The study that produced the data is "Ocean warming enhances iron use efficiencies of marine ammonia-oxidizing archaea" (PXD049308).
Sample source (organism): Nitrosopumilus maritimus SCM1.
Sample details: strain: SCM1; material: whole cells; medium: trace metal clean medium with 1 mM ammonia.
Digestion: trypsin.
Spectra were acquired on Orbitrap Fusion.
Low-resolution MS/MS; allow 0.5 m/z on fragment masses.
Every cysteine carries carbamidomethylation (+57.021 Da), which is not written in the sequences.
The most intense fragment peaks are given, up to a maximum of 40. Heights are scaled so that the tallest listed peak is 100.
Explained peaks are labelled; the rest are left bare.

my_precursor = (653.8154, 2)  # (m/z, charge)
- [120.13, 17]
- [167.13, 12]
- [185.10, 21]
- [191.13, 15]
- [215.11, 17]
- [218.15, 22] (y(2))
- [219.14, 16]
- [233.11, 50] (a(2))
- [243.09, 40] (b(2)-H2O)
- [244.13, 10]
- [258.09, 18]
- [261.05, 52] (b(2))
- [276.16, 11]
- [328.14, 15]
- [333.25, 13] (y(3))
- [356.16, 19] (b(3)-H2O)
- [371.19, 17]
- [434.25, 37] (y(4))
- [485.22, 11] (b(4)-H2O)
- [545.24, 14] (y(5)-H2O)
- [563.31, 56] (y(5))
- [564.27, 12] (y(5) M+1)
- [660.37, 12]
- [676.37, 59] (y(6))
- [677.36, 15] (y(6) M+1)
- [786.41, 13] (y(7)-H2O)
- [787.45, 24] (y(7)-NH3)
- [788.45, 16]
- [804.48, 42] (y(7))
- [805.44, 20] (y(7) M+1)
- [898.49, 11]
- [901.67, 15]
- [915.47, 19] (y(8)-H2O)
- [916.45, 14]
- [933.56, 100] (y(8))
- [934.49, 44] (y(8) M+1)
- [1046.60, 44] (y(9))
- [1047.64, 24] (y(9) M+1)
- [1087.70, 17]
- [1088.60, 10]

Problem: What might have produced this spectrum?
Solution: EMIEQIETDAK
Certainty: 99%

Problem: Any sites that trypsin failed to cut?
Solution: Missed sites: 0.

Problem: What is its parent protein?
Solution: Ribosomal protein L7Ae/L30e/S12e/Gadd45 (Nmar_0352, A9A464), residues 44 to 54.

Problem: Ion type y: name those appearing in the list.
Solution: y2, y3, y4, y5, y6, y7, y8 and y9.